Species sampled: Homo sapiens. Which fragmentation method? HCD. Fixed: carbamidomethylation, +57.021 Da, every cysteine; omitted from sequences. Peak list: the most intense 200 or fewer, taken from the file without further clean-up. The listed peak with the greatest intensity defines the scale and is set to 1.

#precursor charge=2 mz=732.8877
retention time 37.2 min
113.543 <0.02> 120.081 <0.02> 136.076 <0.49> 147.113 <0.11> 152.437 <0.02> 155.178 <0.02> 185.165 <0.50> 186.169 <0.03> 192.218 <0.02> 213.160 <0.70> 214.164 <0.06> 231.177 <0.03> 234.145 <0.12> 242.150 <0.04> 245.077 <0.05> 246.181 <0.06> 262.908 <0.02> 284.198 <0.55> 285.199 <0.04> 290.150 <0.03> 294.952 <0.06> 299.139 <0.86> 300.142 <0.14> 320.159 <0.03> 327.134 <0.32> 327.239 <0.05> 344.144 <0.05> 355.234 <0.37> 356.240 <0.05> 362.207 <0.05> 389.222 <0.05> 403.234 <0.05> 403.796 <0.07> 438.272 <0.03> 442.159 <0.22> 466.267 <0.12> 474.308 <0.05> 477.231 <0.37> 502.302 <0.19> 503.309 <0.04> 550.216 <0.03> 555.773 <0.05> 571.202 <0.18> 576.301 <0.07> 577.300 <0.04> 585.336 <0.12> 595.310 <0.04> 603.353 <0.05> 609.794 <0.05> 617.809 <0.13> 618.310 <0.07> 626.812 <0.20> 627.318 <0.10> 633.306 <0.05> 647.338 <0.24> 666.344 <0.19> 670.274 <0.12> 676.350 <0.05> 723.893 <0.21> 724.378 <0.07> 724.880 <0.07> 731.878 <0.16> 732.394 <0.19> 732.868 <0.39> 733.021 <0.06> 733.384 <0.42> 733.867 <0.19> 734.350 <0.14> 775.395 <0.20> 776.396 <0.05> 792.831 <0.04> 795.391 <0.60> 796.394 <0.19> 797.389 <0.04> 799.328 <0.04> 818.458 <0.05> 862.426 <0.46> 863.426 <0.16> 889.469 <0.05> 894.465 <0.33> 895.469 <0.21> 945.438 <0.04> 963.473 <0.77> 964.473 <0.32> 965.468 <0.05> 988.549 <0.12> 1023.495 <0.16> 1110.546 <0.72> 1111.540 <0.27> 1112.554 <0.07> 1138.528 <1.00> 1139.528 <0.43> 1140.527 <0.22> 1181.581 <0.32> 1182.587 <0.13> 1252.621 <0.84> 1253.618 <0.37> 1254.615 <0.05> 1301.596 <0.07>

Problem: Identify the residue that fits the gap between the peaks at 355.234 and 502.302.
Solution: A residue mass of 147.068, that of phenylalanine (F), matches the observed gap of 147.068.

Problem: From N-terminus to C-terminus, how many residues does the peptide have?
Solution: It has 14 residues.

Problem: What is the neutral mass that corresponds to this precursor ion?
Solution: (m/z − 1.00728) × 2 = 1463.761 Da.

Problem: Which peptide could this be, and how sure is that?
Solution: IVAAFTSQAVDQSK (0.99)

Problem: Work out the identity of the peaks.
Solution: 120.081 -> F immonium; 147.113 -> y1; 185.165 -> a2; 186.169 -> a2 isotope; 213.160 -> b2; 214.164 -> b2 isotope; 234.145 -> y2; 242.150 -> internal VAA; 284.198 -> b3; 285.199 -> b3 isotope; 290.150 -> internal AAF; 320.159 -> internal AFT; 327.239 -> a4; 355.234 -> b4; 356.240 -> b4 isotope; 362.207 -> y3; 389.222 -> internal VAAF; 474.308 -> a5; 477.231 -> y4; 502.302 -> b5; 503.309 -> b5 isotope; 555.773 -> y10++; 576.301 -> y5; 577.300 -> y5 isotope; 585.336 -> b6-H2O; 603.353 -> b6; 617.809 -> y12-H2O++; 618.310 -> y12-H2O++ isotope; 626.812 -> y12++; 627.318 -> y12++ isotope; 647.338 -> y6; 676.350 -> y13++; 723.893 -> precursor-H2O++; 724.378 -> precursor-NH3++; 724.880 -> precursor-NH3++ isotope; 775.395 -> y7; 776.396 -> y7 isotope; 862.426 -> y8; 863.426 -> y8 isotope; 889.469 -> b9; 963.473 -> y9; 964.473 -> y9 isotope; 965.468 -> y9 2nd isotope; 988.549 -> b10; 1110.546 -> y10; 1181.581 -> y11; 1182.587 -> y11 isotope; 1252.621 -> y12; 1253.618 -> y12 isotope; 1254.615 -> y12 2nd isotope

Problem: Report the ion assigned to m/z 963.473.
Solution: You are looking at y9 at m/z 963.473, which corresponds to the last 9 residues (TSQAVDQSK), charge 1+.

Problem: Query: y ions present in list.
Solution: y1, y2, y3, y4, y5, y6, y7, y8, y9, y10, y11, y12 and y13.

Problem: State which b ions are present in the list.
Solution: b2, b3, b4, b5, b6, b9 and b10.